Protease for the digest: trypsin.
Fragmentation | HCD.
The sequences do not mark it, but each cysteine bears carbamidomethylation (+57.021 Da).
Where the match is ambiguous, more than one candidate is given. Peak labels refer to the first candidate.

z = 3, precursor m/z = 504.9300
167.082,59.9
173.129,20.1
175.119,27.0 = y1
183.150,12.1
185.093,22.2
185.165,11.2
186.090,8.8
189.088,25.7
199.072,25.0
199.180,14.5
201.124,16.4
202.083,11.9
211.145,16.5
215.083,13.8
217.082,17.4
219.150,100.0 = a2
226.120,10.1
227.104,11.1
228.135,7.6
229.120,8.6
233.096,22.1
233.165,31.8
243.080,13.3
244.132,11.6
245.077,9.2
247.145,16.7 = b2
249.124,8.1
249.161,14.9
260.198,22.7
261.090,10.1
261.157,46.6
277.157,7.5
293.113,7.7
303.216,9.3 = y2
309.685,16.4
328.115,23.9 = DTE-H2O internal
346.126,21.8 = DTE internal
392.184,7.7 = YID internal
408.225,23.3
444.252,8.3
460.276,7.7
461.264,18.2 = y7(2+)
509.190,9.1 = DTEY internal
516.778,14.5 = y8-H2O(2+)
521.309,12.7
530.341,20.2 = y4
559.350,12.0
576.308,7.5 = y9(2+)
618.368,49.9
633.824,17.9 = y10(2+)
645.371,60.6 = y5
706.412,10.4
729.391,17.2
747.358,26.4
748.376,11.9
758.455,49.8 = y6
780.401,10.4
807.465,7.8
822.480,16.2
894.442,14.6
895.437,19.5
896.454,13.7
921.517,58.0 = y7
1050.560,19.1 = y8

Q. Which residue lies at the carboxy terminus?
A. Arginine (R)

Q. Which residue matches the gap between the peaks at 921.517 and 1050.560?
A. The step is 129.043; glutamate (E) has residue mass 129.043 and matches it.

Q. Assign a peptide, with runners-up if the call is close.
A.
1. FVDTEYIDNIKR (high, 99%)

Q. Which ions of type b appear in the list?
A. b2.

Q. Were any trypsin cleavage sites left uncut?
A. It contains 1, located after K11.